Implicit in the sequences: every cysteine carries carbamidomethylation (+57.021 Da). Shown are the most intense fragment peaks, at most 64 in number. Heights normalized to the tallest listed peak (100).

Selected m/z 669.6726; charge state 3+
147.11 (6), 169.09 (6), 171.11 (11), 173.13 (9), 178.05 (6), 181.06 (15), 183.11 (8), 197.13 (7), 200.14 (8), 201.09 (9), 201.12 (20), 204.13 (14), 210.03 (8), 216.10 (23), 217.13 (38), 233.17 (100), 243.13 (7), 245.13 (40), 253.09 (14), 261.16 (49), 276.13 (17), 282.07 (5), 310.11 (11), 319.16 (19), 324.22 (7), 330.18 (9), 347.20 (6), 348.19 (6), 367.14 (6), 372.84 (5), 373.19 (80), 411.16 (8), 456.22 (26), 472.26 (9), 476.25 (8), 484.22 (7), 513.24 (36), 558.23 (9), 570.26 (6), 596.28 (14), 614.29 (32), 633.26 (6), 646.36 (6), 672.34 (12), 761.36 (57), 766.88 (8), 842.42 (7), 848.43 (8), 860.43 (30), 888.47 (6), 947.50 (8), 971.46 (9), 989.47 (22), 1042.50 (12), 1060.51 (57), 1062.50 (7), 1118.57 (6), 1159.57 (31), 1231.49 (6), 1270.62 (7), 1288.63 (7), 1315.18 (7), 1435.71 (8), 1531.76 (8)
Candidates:
* FLSQPFQVAEVFTGHDGK (confidence 99%)
Mods: none | Calculated monoisotopic mass: 2005.9898 Da | Error: +3.1 ppm | Matched intensity: 84% | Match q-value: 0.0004
Matched peaks: 147.11 (y1), 171.11 (internal-VA), 173.13 (internal-LS-CO), 183.11 (internal-LS-H2O), 201.09 (internal-AE), 201.12 (internal-LS), 204.13 (y2), 216.10 (internal-SQ), 217.13 (internal-PF-CO), 233.17 (a2), 245.13 (internal-PF), 253.09 (internal-HD), 261.16 (b2), 276.13 (internal-FQ), 310.11 (internal-GHD), 319.16 (y3), 330.18 (b3-H2O), 348.19 (b3), 367.14 (internal-GHDG), 373.19 (internal-QPF), 411.16 (internal-TGHD), 456.22 (y4), 472.26 (internal-PFQV), 476.25 (b4), 513.24 (y5), 596.28 (y6-H2O), 614.29 (y6), 672.34 (internal-PFQVAE), 761.36 (y7), 842.42 (y8-H2O), 848.43 (b7), 860.43 (y8), 947.50 (b8), 971.46 (y9-H2O), 989.47 (y9), 1042.50 (y10-H2O), 1060.51 (y10), 1159.57 (y11), 1270.62 (y12-NH3), 1531.76 (y14)

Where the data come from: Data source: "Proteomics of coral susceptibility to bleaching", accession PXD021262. The enzyme used for digestion was trypsin. How were the spectra acquired? On Q Exactive, using HCD.